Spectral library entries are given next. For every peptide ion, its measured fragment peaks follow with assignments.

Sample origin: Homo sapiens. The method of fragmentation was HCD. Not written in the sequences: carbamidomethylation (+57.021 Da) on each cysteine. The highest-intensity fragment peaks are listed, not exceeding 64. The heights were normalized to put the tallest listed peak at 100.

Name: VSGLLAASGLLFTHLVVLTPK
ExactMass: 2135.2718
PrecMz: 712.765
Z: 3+
Mz: [129.102,143.118,147.113,159.113,169.097,171.113,185.128,187.108,198.087,213.123,226.119,226.153,227.176,230.150,239.175,240.134,244.129,244.166,255.171,258.145,284.160,284.197,301.187,311.171,312.192,329.181,329.218,343.234,345.213,353.219,355.197,357.213,371.229,372.227,382.208,397.238,400.216,414.271,424.252,425.271,440.288,442.259,468.280,485.309,495.292,496.308,513.298,557.366,656.434,663.419,697.403,762.960,769.520,798.481,798.982,810.488,833.999,906.577,911.534,1007.624,1011.565,1110.637,1154.693,1267.778]
y: [21,19,17,28,16,11,11,29,9,14,100,25,11,13,9,15,45,93,10,97,10,19,26,13,24,22,66,16,36,25,10,20,43,22,11,10,19,12,21,14,16,22,11,11,18,10,16,20,20,13,10,12,13,10,12,11,13,24,11,40,11,10,39,21]
annotation: ["y1-H2O","internal GL-CO","y1","a2","b2-H2O","internal GL","internal LA","b2",null,null,"b3-H2O","y2-H2O","internal LL",null,null,"internal SGL-H2O","b3","y2",null,"internal SGL",null,"internal GLL",null,null,"internal LTP","internal ASGL","a4",null,"y3",null,null,"b4","internal SGLL",null,null,null,null,null,null,null,"y4-H2O",null,null,null,null,null,null,"y5","y6",null,null,"y14 2+","y7","y15 2+","y15 2+ iso1",null,"y16 2+","y8",null,"y9",null,null,"y10","y11"]
How sure: 99%

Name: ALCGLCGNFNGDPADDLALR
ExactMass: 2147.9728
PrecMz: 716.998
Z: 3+
Mz: [101.071,102.055,104.053,110.071,120.081,129.102,133.043,134.993,136.076,136.989,141.102,143.118,147.112,157.134,159.091,169.097,171.113,172.071,175.119,185.128,185.164,201.123,212.102,215.138,218.059,219.149,228.133,229.117,242.150,247.143,258.108,262.117,284.124,286.140,288.202,311.170,331.144,345.158,357.174,359.240,399.148,402.181,435.738,472.324,487.267,515.267,518.254,561.260,587.353,631.339,675.288,702.381,703.372,710.342,765.263,773.416,808.422,839.366,870.467,894.429,962.389,1042.515,1121.507,1297.648]
y: [6,6,6,8,64,7,19,16,45,10,9,15,9,19,7,10,13,9,23,13,9,13,8,8,8,22,7,7,6,6,7,9,7,14,9,10,10,14,8,11,7,16,62,17,9,12,6,8,11,6,8,25,8,6,6,22,6,6,100,6,11,10,6,9]
annotation: [null,null,null,null,"Imm-F",null,"Imm-C(cam)",null,null,null,"internal PA-CO","internal GL-CO",null,"a2",null,"internal PA","internal GL","internal GN","y1","b2",null,"internal DL-CO",null,null,"internal CG",null,null,"internal DL",null,null,null,"internal NF","internal DPA",null,"y2",null,"internal LCG","b3",null,"y3","internal DPAD","b4","y8 2+","y4","a5","b5",null,null,"y5",null,"b6","y6",null,null,null,"y7",null,null,"y8",null,null,"y10",null,null]
How sure: 99%

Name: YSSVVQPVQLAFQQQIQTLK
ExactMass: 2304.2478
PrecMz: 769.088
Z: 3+
Mz: [101.071,110.072,120.081,129.066,129.102,130.086,136.076,141.102,147.113,159.113,165.102,169.134,178.087,187.108,197.128,212.103,214.155,223.108,228.134,233.092,239.114,240.098,242.149,251.102,256.129,257.124,260.197,274.139,276.134,302.114,307.175,313.187,320.124,325.187,353.181,361.244,368.156,370.208,373.208,391.198,419.192,436.219,437.200,438.271,453.246,471.292,472.277,481.241,489.303,509.310,518.261,536.271,549.303,602.387,646.320,664.329,716.371,730.445,841.477,858.505,969.538,986.565,1133.631,1204.670]
y: [48,26,100,9,19,20,78,9,35,15,11,40,8,15,27,9,16,25,31,13,7,14,20,18,16,19,14,8,17,19,8,8,39,85,10,30,18,10,13,14,26,17,8,19,13,11,15,7,29,13,10,9,8,22,11,18,8,13,16,22,15,14,28,19]
annotation: ["Imm-Q",null,"Imm-F",null,"y1-H2O","y1-NH3","Imm-Y",null,"y1","internal SV-CO",null,"internal PV-CO",null,"internal SV","internal PV",null,"internal QL-CO","a2","internal VQ","b2-H2O",null,null,"internal QL","b2","internal SSV-H2O","internal QQ","y2","internal SSV","internal FQ",null,null,"internal QLA","b3-H2O","internal VQP",null,"y3",null,"internal QQI","internal SSVV",null,"b4-H2O",null,"b4","internal PVQL","internal QPVQ","y4-H2O","y4-NH3",null,"y4","internal PVQLA","b5-H2O","b5",null,"y5","b6-H2O","b6",null,"y6","y7-NH3","y7","y8-NH3","y8","y9","y10"]
How sure: 99%